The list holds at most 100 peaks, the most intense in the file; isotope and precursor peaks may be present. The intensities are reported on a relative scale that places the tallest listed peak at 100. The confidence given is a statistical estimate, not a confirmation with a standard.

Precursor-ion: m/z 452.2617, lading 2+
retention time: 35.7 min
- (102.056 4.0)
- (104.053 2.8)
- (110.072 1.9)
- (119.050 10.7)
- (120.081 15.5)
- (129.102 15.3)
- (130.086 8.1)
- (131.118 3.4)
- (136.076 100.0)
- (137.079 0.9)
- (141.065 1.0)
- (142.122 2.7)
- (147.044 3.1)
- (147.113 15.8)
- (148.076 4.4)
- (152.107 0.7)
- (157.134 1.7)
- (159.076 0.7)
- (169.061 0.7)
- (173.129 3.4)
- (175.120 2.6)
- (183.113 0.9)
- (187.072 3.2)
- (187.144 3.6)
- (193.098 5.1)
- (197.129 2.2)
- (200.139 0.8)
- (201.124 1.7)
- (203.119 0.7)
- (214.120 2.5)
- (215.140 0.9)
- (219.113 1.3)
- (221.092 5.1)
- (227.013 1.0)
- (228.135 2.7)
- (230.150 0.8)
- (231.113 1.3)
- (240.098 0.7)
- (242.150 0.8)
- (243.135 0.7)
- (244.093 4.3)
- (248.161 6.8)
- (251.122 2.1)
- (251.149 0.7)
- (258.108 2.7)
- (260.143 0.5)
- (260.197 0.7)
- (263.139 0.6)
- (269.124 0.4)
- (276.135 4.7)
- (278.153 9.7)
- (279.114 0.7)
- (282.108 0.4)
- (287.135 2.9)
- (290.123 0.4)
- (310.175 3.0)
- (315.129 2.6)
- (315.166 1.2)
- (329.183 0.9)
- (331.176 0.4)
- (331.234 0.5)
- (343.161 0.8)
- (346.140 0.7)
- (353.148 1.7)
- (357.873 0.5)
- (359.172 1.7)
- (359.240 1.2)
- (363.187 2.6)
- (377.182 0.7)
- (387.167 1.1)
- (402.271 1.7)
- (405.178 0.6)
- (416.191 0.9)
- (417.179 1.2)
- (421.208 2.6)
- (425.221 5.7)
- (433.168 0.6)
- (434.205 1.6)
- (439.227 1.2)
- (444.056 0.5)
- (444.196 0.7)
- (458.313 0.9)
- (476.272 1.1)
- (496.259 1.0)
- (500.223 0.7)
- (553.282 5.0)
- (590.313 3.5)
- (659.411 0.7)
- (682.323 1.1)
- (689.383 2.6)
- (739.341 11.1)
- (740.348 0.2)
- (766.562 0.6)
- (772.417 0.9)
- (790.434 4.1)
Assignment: ITVNLDTK, almost certain
Modified residues: none
Cleavages seen: 7 of 7
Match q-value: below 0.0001
Protein: Lipopolysaccharide transporter LptA (FUT82_04310, A0A0B7GYH7)
Neutral mass: 902.509 Da
Assigned peaks: 147.11 -> y1, 248.16 -> y2, 363.19 -> y3, 476.27 -> y4, 590.31 -> y5, 689.38 -> y6, 790.43 -> y7, 215.14 -> b2, 129.10 -> y1-H2O, 130.09 -> y1-NH3, 230.15 -> y2-H2O, 772.42 -> y7-H2O, 197.13 -> b2-H2O, 187.14 -> a2
Apparently also in the isolation window: YGEGAFMK, 2+, precursor 451.71. Ions: 221.09 -> b2, 278.15 -> y2, 425.22 -> y3, 496.26 -> y4, 553.28 -> y5, 682.32 -> y6, 739.34 -> y7

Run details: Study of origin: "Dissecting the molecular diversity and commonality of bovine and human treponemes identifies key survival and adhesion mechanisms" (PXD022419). Experimental condition: material: cell pellet. Proteins were digested with trypsin. Instrument | Q Exactive.